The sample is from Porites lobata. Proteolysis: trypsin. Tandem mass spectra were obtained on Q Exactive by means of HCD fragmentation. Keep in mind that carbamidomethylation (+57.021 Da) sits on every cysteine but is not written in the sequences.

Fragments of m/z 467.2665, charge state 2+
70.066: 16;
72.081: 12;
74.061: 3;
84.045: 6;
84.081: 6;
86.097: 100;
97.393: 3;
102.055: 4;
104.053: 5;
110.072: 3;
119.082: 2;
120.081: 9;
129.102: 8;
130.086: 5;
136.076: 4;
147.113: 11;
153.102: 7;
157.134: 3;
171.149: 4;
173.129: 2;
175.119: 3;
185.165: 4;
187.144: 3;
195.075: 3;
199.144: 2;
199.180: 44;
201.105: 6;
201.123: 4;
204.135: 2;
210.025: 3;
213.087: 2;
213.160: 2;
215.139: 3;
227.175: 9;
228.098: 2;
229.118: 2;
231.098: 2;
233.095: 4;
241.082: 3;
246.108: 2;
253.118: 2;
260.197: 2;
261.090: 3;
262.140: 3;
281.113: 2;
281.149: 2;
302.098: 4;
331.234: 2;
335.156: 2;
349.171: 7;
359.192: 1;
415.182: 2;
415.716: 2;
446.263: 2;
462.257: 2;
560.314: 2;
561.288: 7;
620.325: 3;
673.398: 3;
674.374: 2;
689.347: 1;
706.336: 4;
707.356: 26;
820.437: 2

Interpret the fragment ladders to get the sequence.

At charge 2+, a precursor m/z of 467.2665 gives a neutral mass of 932.518 Da.

The y ions, taken from the C-terminus, build up from water plus a proton (19.018):
y1 147.113: +128.095 = K
y2 262.140: +115.027 = D
y3 349.171: +87.031 = S
y4 462.257: +113.086 = L/I
y6 620.325: +158.068 = possibly A + S, or G + T (order not shown)
y7 707.356: +87.031 = S
y8 820.437: +113.081 = L/I
Final y -> MH+: 113.09 = L/I

These steps get as far as LLS(158.068 Da)LSDK, leaving the gaps open. Read L as L or I.

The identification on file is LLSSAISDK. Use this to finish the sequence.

The gap of 158.068 is SA, calculated 158.069.
Peptide mass: 932.518 Da (calculated).

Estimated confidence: 0.99
Identified fragments:
- imm(K-NH3), 84.081
- imm(L/I), 86.097
- y_1-H2O, 129.102
- y_1-NH3, 130.086
- y_1, 147.113
- internal LS-CO, 173.129
- a_2, 199.180
- internal LS, 201.123
- b_2, 227.175
- internal SSA-H2O, 228.098
- internal SSA, 246.108
- y_2, 262.140
- y_3, 349.171
- internal LSSA, 359.192
- y_4, 462.257
- y_6, 620.325
- y_7-H2O, 689.347
- y_7, 707.356
- y_8, 820.437